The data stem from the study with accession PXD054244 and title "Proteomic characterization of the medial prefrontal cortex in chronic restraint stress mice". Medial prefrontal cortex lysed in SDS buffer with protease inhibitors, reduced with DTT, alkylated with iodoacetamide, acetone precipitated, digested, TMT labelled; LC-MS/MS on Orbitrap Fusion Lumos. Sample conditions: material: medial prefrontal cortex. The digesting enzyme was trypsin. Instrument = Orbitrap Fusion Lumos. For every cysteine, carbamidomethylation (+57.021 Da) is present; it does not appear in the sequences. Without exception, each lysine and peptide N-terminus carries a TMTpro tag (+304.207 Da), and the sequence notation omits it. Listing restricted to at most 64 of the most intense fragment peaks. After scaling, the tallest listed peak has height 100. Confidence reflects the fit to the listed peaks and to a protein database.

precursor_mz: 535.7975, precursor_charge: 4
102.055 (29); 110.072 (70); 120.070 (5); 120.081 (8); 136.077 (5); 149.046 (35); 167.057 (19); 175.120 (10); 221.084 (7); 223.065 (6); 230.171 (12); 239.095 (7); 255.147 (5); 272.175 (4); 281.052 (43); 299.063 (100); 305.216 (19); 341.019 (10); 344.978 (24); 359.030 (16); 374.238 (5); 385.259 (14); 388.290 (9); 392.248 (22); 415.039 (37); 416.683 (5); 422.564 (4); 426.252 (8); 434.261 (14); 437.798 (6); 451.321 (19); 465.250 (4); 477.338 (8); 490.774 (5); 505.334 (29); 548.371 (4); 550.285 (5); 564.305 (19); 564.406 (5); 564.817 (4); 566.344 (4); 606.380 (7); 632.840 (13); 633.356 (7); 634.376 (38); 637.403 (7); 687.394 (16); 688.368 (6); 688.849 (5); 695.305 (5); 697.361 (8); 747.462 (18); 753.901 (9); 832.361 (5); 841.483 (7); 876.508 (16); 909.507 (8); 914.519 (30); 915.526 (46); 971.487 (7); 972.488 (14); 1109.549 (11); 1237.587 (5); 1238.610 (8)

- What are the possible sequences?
  SIELEHFEERDK
ID confidence: 99%

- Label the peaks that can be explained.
  110.072 is imm. H, 634.376 is b3, 102.055 is imm. E, 505.334 is b2, 392.248 is b1, 451.321 is y1, 305.216 is cleaved tag, 564.305 is y6^2, 747.462 is b4, 876.508 is b5, 632.840 is y7^2, 753.901 is y9^2, 120.081 is imm. F, 426.252 is y4^2, 477.338 is a2, 697.361 is y8^2, 606.380 is a3, 688.849 is y8-NH3^2, 490.774 is y5^2, 566.344 is y2

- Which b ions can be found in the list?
  b1, b2, b3, b4 and b5.

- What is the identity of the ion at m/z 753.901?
  The ion y9^2 accounts for m/z 753.901: the last 9 residues (LEHFEERDK), charge 2+.